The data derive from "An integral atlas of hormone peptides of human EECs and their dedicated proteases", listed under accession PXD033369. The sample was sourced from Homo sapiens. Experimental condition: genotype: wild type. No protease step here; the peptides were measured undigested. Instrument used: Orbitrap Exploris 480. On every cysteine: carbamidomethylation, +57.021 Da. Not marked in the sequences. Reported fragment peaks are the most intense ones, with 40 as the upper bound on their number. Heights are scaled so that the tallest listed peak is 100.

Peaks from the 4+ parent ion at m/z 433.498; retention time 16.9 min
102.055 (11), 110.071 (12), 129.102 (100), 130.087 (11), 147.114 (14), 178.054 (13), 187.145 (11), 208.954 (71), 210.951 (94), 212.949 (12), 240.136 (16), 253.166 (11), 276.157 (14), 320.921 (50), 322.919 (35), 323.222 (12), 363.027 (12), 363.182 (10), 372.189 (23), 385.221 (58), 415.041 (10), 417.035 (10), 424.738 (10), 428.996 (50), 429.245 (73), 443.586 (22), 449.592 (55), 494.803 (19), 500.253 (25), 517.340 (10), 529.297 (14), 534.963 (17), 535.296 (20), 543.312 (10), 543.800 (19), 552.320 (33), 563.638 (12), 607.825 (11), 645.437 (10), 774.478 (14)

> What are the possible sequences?
LRDDKDTIEKLKEK
Confidence in the match: 99%
Competing matches: none found

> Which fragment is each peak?
129.102 -> y1-H2O, 429.245 -> parent-NH3(4+), 385.221 -> b3, 449.592 -> y11(3+), 428.996 -> parent-H2O(4+), 552.320 -> y9(2+), 500.253 -> b4, 372.189 -> b6(2+), 494.803 -> y8(2+), 276.157 -> y2, 774.478 -> y6, 147.114 -> y1, 323.222 -> y5(2+), 253.166 -> b2-NH3, 102.055 -> imm. E, 130.087 -> y1-NH3, 607.825 -> b10(2+), 517.340 -> y4, 543.312 -> y9-H2O(2+), 645.437 -> y5, 363.182 -> b6-H2O(2+)

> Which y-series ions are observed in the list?
y1, y2, y4, y5, y6, y8, y9 and y11.

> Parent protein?
Ras-related C3 botulinum toxin substrate 1 (RAC1, P63000), residues 119 to 132; number of other genes with the same peptide: 1.